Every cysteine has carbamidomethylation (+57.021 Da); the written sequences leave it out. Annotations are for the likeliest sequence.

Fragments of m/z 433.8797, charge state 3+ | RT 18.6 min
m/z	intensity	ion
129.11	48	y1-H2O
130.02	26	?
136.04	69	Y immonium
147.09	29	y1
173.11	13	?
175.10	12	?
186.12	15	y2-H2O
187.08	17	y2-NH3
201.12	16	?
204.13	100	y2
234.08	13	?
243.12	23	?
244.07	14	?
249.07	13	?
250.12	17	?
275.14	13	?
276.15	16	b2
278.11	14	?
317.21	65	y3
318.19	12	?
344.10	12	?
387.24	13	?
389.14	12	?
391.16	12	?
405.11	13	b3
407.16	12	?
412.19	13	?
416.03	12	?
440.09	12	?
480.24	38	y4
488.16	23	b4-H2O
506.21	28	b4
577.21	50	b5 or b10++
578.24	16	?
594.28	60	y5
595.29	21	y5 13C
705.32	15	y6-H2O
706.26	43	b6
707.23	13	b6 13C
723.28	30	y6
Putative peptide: M[Oxidation]KETAENYLGK
Match confidence: very strong
Mods: oxidation on M1
Elemental formula: C55H90N14O20S
Monoisotopic mass: 1298.6177 Da
Precursor error: -0.3 ppm
Explained intensity: 70%
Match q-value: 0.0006

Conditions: Digest: trypsin. Recorded on Orbitrap Fusion. Fragments were measured at unit resolution, so match them within 0.5 m/z.